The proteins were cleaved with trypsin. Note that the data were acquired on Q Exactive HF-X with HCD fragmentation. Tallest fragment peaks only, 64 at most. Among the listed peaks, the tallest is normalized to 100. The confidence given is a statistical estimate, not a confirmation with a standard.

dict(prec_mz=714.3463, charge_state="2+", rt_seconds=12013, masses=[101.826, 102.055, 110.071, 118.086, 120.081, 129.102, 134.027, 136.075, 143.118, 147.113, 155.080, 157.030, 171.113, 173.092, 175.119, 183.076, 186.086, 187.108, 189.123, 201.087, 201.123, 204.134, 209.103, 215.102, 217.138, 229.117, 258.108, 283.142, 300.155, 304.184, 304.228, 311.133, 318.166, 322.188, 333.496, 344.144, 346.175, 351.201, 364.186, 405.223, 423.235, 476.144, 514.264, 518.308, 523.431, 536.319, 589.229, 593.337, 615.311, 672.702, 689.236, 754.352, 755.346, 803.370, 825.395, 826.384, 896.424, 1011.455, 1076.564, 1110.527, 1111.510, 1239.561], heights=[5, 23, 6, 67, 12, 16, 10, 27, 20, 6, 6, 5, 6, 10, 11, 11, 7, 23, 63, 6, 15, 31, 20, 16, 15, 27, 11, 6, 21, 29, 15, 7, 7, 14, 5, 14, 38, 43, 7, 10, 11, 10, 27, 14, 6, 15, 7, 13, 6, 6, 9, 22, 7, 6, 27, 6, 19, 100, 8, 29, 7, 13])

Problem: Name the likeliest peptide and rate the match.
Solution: AHITLGC[Carboxymethyl]AADVEAV [0.99]

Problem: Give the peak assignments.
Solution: Imm-E = 102.055, Imm-H = 110.071, y1 = 118.086, y2-H2O = 171.113, int. EA-CO = 173.092, int. EA-H2O = 183.076, int. DV-CO = 187.108, y2 = 189.123, int. EA = 201.087, int. VE-CO = 201.123, b2 = 209.103, int. DV = 215.102, int. VE = 229.117, int. AAD = 258.108, y3-H2O = 300.155, y3 = 318.166, b3 = 322.188, int. DVE = 344.144, b4-H2O = 405.223, b4 = 423.235, b5-H2O = 518.308, b5 = 536.319, b6 = 593.337, b7 = 754.352, b8 = 825.395, b9 = 896.424, b10 = 1011.455, b11 = 1110.527, b12 = 1239.561

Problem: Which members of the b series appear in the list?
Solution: b2, b3, b4, b5, b6, b7, b8, b9, b10, b11 and b12.

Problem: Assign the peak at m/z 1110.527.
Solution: m/z 1110.527: b11, the first 11 residues (AHITLGCAADV), charge 1+.